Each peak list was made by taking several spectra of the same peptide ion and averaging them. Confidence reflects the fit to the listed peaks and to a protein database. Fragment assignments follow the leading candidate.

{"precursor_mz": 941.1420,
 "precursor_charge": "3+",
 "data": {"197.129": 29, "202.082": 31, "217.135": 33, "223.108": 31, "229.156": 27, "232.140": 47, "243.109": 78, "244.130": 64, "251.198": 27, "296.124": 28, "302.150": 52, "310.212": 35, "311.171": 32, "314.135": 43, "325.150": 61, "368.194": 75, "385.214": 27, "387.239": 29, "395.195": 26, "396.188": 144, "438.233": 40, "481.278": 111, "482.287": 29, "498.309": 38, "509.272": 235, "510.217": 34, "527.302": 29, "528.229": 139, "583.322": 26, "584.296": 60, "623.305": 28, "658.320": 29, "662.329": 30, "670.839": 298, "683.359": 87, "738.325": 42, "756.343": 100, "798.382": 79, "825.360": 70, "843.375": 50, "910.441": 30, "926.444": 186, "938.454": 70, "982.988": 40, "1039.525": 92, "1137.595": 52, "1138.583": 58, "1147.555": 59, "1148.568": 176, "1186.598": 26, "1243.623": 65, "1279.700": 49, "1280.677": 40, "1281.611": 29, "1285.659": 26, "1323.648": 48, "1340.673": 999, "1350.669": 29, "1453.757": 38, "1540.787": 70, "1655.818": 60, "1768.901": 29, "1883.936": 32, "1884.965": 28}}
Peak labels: y2 = 232.14, AGN internal = 243.11, PDT-H2O internal = 296.12, PGF internal = 302.15, PDT internal = 314.14, b5-NH3 = 396.19, b6-NH3 = 509.27, PDTVD internal = 528.23, y5 = 584.30, PGFIQD internal = 658.32, y12-NH3 2+ = 662.33, y12 2+ = 670.84, y6 = 683.36, y7 = 798.38, y8 = 926.44, y18-H2O 2+ = 982.99, y9 = 1039.53, y21 2+ = 1148.57, y10 = 1186.60, y11 = 1243.62, y12-NH3 = 1323.65, y12 = 1340.67, b14-H2O = 1350.67, y13 = 1453.76, y14 = 1540.79, y15 = 1655.82, y16 = 1768.90, y17 = 1883.94, y17 isotope = 1884.97
Rank 1: GLAGNLPDTVDIDSIPGFIQDVNTHGR
Confidence in the match: very strong
Modified residues: none
Formula: C122H193N35O42
Explained intensity: 68%
Cleavages seen: 15 of 26
Order taken from the database: G1-L6, P7-V10, N23-H25, G26-R27

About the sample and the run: Organism: Escherichia coli. Fragmentation mode: HCD.